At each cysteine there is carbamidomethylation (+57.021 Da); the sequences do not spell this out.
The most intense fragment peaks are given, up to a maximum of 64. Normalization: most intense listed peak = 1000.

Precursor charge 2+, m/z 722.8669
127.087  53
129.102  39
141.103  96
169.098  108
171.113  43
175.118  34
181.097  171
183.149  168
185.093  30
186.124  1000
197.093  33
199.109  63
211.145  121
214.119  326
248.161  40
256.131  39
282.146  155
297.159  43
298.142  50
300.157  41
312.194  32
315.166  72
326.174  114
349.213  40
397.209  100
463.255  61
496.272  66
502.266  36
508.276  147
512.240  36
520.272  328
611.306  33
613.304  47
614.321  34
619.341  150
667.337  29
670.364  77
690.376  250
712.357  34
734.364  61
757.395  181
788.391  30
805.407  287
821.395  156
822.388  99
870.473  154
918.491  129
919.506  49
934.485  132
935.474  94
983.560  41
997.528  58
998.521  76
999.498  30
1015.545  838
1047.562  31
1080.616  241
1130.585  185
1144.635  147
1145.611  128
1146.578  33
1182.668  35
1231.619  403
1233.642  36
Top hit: NVTDPLDAVGNTTK (prob. 99%)
Mods: none
Chemical formula: C60H101N17O24
Calculated monoisotopic mass: 1443.7205 Da
Share of listed intensity explained: 62%
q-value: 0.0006
Observed mass: 1443.719 Da
Fragment assignments:
127.087  53 [n/a]
129.102  39 [y1-H2O+]
141.103  96 [n/a]
169.098  108 [n/a]
171.113  43 [int AV]
175.118  34 [n/a]
181.097  171 [n/a]
183.149  168 [int PL-CO]
185.093  30 [n/a]
186.124  1000 [a2+]
197.093  33 [b2-NH3+]
199.109  63 [n/a]
211.145  121 [int PL]
214.119  326 [b2+]
248.161  40 [y2+]
256.131  39 [n/a]
282.146  155 [n/a]
297.159  43 [b3-H2O+]
298.142  50 [b3-NH3+]
300.157  41 [int LDA]
312.194  32 [n/a]
315.166  72 [b3+]
326.174  114 [int DPL]
349.213  40 [y3+]
397.209  100 [int PLDA]
463.255  61 [y4+]
496.272  66 [n/a]
502.266  36 [y5-H2O+]
508.276  147 [y10++]
512.240  36 [n/a]
520.272  328 [y5+]
611.306  33 [n/a]
613.304  47 [n/a]
614.321  34 [n/a]
619.341  150 [y6+]
667.337  29 [n/a]
670.364  77 [n/a]
690.376  250 [y7+]
712.357  34 [n/a]
734.364  61 [n/a]
757.395  181 [n/a]
788.391  30 [n/a]
805.407  287 [y8+]
821.395  156 [n/a]
822.388  99 [n/a]
870.473  154 [n/a]
918.491  129 [y9+]
919.506  49 [n/a]
934.485  132 [n/a]
935.474  94 [n/a]
983.560  41 [n/a]
997.528  58 [y10-H2O+]
998.521  76 [y10-NH3+]
999.498  30 [n/a]
1015.545  838 [y10+]
1047.562  31 [n/a]
1080.616  241 [n/a]
1130.585  185 [n/a]
1144.635  147 [n/a]
1145.611  128 [n/a]
1146.578  33 [n/a]
1182.668  35 [n/a]
1231.619  403 [y12+]
1233.642  36 [n/a]

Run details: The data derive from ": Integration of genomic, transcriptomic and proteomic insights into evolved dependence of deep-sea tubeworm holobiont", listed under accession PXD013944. Protease used: trypsin. MS used: LTQ Orbitrap.